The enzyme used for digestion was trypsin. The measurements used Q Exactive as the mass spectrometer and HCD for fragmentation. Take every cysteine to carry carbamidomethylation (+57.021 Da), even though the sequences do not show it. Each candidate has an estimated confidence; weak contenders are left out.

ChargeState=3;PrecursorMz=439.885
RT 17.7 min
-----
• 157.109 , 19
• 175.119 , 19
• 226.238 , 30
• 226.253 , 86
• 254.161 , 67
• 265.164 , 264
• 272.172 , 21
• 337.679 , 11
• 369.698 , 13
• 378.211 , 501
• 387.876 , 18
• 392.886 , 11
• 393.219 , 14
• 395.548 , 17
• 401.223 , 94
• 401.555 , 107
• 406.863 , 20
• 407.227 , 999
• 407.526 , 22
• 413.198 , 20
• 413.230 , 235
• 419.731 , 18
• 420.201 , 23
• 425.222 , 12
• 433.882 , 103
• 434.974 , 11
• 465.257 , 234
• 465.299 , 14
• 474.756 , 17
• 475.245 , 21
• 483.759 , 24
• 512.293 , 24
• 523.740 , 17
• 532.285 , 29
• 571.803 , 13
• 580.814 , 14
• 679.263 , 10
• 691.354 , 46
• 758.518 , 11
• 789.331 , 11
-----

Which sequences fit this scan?
RPQT[Phospho]PETRPR
Certainty: almost certain

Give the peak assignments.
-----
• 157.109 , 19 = y1-H2O
• 175.119 , 19 = y1
• 226.238 , 30 = unknown
• 226.253 , 86 = unknown
• 254.161 , 67 = b2
• 265.164 , 264 = y4^2
• 272.172 , 21 = y2
• 337.679 , 11 = unknown
• 369.698 , 13 = y6-NH3^2
• 378.211 , 501 = y6^2
• 387.876 , 18 = unknown
• 392.886 , 11 = unknown
• 393.219 , 14 = unknown
• 395.548 , 17 = unknown
• 401.223 , 94 = unknown
• 401.555 , 107 = unknown
• 406.863 , 20 = unknown
• 407.227 , 999 = prec-H3PO4^3
• 407.526 , 22 = unknown
• 413.198 , 20 = unknown
• 413.230 , 235 = unknown
• 419.731 , 18 = y7-H3PO4^2
• 420.201 , 23 = unknown
• 425.222 , 12 = unknown
• 433.882 , 103 = prec-H2O^3
• 434.974 , 11 = unknown
• 465.257 , 234 = b4-H3PO4
• 465.299 , 14 = unknown
• 474.756 , 17 = b8-H3PO4^2
• 475.245 , 21 = unknown
• 483.759 , 24 = y8-H3PO4^2
• 512.293 , 24 = y4-NH3
• 523.740 , 17 = b8^2
• 532.285 , 29 = y9-H3PO4^2
• 571.803 , 13 = unknown
• 580.814 , 14 = unknown
• 679.263 , 10 = unknown
• 691.354 , 46 = b6-H3PO4
• 758.518 , 11 = unknown
• 789.331 , 11 = b6
-----

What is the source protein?
(thale cress) hypothetical protein (AT9943_LOCUS7267, A0A7G2EBR4), residues 214 to 223; it is shared, with other genes numbering 4.

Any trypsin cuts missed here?
No, none.

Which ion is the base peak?
m/z 407.227 represents prec-H3PO4^3, namely the whole peptide after loss of phosphoric acid.

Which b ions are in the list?
b2, b6 and b8.